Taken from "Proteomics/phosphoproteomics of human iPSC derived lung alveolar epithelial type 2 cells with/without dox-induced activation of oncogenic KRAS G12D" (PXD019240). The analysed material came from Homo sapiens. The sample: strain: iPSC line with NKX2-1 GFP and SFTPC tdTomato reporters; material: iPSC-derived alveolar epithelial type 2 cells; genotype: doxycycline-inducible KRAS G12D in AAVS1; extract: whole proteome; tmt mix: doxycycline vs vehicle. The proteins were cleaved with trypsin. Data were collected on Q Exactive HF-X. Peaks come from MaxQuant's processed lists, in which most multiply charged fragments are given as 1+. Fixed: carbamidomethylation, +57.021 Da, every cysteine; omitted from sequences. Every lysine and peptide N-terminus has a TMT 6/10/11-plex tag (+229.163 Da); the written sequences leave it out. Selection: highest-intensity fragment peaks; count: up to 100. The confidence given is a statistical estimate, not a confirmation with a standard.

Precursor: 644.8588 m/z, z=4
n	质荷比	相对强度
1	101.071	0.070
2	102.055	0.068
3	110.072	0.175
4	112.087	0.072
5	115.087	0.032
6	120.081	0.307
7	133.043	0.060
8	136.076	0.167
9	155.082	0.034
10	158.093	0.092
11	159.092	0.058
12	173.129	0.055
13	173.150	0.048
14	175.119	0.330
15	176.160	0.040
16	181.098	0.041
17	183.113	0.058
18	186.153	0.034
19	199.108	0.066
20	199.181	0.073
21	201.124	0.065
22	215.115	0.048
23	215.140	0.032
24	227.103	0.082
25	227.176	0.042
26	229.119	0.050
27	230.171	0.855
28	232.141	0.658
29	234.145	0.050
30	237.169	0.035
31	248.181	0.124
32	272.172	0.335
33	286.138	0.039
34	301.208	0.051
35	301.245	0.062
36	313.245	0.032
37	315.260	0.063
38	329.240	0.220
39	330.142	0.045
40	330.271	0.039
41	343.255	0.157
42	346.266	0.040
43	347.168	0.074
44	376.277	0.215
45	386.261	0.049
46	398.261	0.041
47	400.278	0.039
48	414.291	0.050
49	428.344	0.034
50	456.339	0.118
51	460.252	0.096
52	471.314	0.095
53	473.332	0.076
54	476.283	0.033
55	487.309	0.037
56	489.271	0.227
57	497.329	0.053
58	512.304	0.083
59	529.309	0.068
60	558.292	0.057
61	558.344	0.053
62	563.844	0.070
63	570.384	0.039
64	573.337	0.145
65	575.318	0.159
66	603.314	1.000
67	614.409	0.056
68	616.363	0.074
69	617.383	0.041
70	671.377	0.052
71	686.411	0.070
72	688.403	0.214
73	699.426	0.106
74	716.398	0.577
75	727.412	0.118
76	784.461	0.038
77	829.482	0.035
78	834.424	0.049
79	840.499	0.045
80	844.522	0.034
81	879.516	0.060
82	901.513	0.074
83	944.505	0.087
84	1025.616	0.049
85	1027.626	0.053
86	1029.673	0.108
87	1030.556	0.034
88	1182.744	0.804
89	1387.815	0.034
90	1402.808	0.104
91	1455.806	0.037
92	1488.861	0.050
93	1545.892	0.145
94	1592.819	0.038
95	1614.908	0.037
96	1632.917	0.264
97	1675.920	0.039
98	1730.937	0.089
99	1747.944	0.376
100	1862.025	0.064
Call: VCNLIDSGTKEGASILLDGR
Reliability: secure
Formula: C104[13C]8H192N28[15N]2O36S | Calculated mass: 2575.4045 Da | Explained intensity: 55% | Cleavages seen: 16 of 19 | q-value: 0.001 | Protein: Methylmalonate-semialdehyde/malonate-semialdehyde dehydrogenase [acylating], mitochondrial (ALDH6A1, Q02252) | Position in protein: 367-386 | Observed mass: 2575.406 Da | Order not shown by the fragments: G12-I15
Fragment annotation:
  102.06 E immonium
  112.09 R-NH3 immonium
  133.04 C(cam) immonium
  158.09 y(1)-NH3
  173.13 int SI-CO
  175.12 y(1)
  183.11 int SI-H2O
  199.18 int LI-CO
  201.12 int SI
  215.12 y(2)-NH3
  227.18 int LI
  229.12 int ID
  230.17 whole tag
  232.14 y(2)
  286.14 int LDG
  301.25 a(1)
  329.24 b(1)
  330.14 y(3)-NH3
  347.17 y(3)
  460.25 y(4)
  487.31 int KE
  489.27 b(2)
  573.34 y(5)
  575.32 a(3)
  603.31 b(3)
  688.40 a(4)
  716.40 b(4)
  829.48 b(5)
  901.51 y(9)
  944.51 b(6)
  1030.56 y(10)
  1387.82 y(11)
  1488.86 y(12)
  1545.89 y(13)
  1614.91 y(14)-H2O
  1632.92 y(14)
  1675.92 b(11)
  1747.94 y(15)